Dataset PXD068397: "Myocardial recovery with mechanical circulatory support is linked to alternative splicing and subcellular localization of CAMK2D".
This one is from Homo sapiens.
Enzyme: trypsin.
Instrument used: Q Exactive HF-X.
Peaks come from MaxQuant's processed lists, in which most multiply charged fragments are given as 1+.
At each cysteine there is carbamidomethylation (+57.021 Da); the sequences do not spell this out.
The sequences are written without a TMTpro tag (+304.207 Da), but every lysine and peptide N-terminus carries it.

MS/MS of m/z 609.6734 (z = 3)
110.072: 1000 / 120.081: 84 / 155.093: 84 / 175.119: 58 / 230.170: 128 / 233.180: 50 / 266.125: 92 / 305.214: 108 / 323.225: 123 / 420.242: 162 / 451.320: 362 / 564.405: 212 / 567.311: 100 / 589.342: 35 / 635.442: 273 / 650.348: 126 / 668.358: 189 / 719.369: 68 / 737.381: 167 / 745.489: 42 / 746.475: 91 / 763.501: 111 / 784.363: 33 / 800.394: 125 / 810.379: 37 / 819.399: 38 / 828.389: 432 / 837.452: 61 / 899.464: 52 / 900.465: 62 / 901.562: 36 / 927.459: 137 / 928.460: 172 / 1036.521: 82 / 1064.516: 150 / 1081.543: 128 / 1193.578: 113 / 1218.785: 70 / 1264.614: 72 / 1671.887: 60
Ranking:
1) DFTCVHQALK - 99%
Elemental formula: C69[13C]14H133N17[15N]4O22S
Calculated mass: 1826.0006 Da
Precursor error: -1.2 ppm
Matched intensity: 72%
Cleavages seen: 9 of 9
Source protein: Plasma protease C1 inhibitor (SERPING1, P05155)
Location: 202-211
Protein's organism: Homo sapiens
Neutral mass: 1825.998 Da
Fragment ions:
110.072 → immonium H
828.389 → b4
451.320 → y1
635.442 → y3
564.405 → y2
668.358 → b3
420.242 → b1
1064.516 → b6
927.459 → b5
650.348 → b3-H2O
800.394 → a4
763.501 → y4
305.214 → tag ion
567.311 → b2
266.125 → int. HQ
746.475 → y4-NH3
120.081 → immonium F
1036.521 → a6
899.464 → a5
745.489 → y4-H2O
810.379 → b4-H2O